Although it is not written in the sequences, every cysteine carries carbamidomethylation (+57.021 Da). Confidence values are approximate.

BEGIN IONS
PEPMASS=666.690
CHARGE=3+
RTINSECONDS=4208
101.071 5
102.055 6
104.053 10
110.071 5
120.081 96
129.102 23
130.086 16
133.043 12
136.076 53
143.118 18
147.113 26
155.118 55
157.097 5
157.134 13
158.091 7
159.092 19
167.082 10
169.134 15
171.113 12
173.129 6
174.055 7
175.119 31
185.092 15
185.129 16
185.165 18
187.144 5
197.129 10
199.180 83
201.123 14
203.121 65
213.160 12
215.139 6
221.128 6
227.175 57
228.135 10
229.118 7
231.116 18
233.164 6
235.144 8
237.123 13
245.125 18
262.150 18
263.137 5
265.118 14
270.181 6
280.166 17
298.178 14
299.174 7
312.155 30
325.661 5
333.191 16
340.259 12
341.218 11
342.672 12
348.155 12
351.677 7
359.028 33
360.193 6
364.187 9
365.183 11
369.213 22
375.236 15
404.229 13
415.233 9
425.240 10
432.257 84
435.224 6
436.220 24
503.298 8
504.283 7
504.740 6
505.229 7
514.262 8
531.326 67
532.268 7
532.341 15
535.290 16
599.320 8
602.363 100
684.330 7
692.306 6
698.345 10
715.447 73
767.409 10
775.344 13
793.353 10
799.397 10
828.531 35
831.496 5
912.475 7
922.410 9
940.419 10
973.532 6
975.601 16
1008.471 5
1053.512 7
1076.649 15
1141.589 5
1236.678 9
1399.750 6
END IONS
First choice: VMPSLAYCTFLLAVGLSR
Match probability: 99%
Formula: C91H148N22O24S2; Observed mass: 1997.048 Da
Explained peaks:
mz,ion
104.053,immonium M
120.081,immonium F
129.102,int(VG-28)
133.043,immonium C(cam)
136.076,immonium Y
143.118,int(AV-28)
157.097,int(VG)
157.134,int(LA-28)
158.091,y1-17
167.082,int(PS-18)
171.113,int(AV)
173.129,int(SL-28)
175.119,y1
185.092,int(PS)
185.129,int(LA)
199.180,int(LL-28)
201.123,int(SL)
203.121,a2
227.175,int(LL)
228.135,int(AVG)
231.116,b2
245.125,y2-17
262.150,y2
270.181,int(VGL)
280.166,int(PSL-18)
298.178,int(PSL)
341.218,int(LAVG)
369.213,int(PSLA)
375.236,y3
415.233,y4-17
432.257,y4
435.224,int(SLAY)
531.326,y5
599.320,b6
602.363,y6
692.306,int(PSLAYC)
715.447,y7
828.531,y8
922.410,b8
975.601,y9
1076.649,y10
1236.678,y11
1399.750,y12

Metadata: This one is from Homo sapiens. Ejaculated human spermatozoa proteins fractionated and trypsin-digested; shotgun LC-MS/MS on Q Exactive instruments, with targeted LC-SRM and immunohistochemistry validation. The sample: material: ejaculated spermatozoa. Peptides were produced with trypsin as the protease. The method of fragmentation was HCD.